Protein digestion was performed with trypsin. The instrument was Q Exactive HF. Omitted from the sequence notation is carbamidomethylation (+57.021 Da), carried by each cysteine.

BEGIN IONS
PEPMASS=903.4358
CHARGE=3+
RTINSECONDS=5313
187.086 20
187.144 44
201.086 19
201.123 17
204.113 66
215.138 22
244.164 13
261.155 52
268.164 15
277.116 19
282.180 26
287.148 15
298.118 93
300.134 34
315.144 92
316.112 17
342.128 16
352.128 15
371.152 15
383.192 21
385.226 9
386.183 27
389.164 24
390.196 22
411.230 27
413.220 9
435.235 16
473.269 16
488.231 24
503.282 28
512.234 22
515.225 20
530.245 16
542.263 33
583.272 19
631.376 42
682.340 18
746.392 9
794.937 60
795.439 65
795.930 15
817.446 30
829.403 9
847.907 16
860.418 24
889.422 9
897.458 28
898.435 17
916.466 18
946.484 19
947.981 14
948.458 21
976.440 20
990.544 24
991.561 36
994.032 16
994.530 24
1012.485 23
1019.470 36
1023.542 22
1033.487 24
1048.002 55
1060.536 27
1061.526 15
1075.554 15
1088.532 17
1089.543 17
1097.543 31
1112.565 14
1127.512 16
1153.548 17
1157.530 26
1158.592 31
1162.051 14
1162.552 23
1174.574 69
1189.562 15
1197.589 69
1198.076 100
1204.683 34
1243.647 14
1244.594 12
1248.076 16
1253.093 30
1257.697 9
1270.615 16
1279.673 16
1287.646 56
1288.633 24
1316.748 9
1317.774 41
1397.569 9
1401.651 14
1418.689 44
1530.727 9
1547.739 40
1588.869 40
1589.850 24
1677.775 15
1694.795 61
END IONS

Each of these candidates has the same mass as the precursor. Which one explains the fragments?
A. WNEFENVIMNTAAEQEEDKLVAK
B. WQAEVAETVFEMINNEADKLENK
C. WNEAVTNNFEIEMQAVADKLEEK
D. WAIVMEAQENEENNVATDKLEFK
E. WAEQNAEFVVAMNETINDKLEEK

Answer: B

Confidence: 0.99
Marked peaks:
mz,ion
187.086,y3-NH3(2+)
201.086,int AE
201.123,int TV
261.155,y2
277.116,int FE
287.148,a2
298.118,b2-NH3
315.144,b2
316.112,int EAD
386.183,b3
390.196,y3
503.282,y4
515.225,b4
631.376,y5
746.392,y6
817.446,y7
847.907,y14(2+)
897.458,y15(2+)
946.484,y8
947.981,y16(2+)
1012.485,y17(2+)
1048.002,y18(2+)
1060.536,y9
1088.532,y19-H2O(2+)
1097.543,y19(2+)
1153.548,y20-NH3(2+)
1157.530,y10-NH3
1162.051,y20(2+)
1162.552,y20(2+)+i
1174.574,y10
1197.589,y21(2+)
1253.093,y22-NH3(2+)
1270.615,y11-NH3
1287.646,y11
1401.651,y12-NH3
1418.689,y12
1530.727,y13-NH3
1547.739,y13
1677.775,y14-NH3
1694.795,y14